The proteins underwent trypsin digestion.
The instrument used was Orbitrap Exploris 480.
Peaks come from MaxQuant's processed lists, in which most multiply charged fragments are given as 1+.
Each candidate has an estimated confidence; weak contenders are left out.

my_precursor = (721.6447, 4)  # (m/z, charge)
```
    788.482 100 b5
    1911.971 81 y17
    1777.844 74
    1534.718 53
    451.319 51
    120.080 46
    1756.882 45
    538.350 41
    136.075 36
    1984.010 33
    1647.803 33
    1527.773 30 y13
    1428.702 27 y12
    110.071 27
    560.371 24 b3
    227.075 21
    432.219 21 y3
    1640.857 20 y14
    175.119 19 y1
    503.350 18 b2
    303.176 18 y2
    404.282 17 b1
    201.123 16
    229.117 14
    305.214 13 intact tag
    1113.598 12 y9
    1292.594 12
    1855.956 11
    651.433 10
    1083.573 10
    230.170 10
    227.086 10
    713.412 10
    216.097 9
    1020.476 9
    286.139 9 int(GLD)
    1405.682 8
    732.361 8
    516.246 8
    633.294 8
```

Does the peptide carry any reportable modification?
Yes. What should be reported: a TMTpro tag on the N-terminus.

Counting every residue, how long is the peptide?
24 residues in total.

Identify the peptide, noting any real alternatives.
(+304.21)-VVGLDIAGVDLVAEDISRPLDEQR
Estimated probability: 90%

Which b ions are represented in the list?
b1, b2, b3 and b5.

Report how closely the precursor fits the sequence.
Theoretical m/z 721.6491; mass error -6.1 ppm.

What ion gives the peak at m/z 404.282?
The identity of the m/z 404.282 peak is b1: the first residue (V), charge 1+.